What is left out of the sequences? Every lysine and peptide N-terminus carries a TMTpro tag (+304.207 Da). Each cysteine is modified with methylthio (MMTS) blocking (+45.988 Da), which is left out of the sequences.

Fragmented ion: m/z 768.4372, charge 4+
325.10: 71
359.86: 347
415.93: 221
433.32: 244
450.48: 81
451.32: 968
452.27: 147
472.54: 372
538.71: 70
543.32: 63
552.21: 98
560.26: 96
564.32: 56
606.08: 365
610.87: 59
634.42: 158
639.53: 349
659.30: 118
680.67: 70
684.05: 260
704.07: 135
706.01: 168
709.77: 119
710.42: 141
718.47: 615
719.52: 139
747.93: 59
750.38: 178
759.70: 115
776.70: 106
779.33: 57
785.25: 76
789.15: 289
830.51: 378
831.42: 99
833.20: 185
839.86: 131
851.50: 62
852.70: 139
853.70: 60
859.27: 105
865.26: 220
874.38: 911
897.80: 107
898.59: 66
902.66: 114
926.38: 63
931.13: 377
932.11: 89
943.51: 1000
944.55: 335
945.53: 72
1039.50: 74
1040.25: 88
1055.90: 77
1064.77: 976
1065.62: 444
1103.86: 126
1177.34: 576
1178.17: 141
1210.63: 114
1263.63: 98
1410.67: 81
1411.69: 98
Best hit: GPTVGGGLPGIGVQGLEGNLQM(ox)PGIK
Match confidence: near certain
Other candidates: none in contention
Modified residues: oxidation on M22
Calculated mass: 3069.7142 Da
Mass error: +1.8 ppm
Explained intensity: 67%
Bonds covered: 17 of 25
Protein match: Neuroblast differentiation-associated protein AHNAK (AHNAK, Q09666)
Location: 5473-5498
Species: Homo sapiens
Stretches of unproven order: G1-T3, P9-I11, N19-L20, P23-G24
Fragment matches: 359.86: y4^2 | 415.93: b7^2 | 433.32: y1-H2O or y5^2 | 451.32: y1 | 452.27: y1 M+1 | 543.32: b3-NH3 | 560.26: b3 | 564.32: y2 | 606.08: b11^2 | 610.87: y8^2 | 634.42: b12^2 | 639.53: y9^2 | 659.30: b4 | 684.05: b13^2 | 704.07: y10^2 | 718.47: y4 | 719.52: y4 M+1 | 747.93: b14^2 | 776.70: b15^2 | 789.15: y12^2 | 830.51: b7 | 831.42: b7 M+1 | 833.20: b16^2 | 897.80: b17^2 | 902.66: y14^2 | 931.13: y15^2 | 943.51: b8 | 944.55: b8 M+1 | 1039.50: b20^2 | 1064.77: y18^2 | 1103.86: b21^2 | 1177.34: b22^2 | 1210.63: b11

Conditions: This sample is of Homo sapiens origin. Conditions of this sample: strain: neuroblastoma cell line expressing inducible ALK-BirA*; material: cells; extract: streptavidin pull-down of biotinylated proteins. Enzyme: trypsin. Acquisition details: instrument Orbitrap Fusion Lumos, fragmentation CID. Low-resolution MS/MS; allow 0.5 m/z on fragment masses.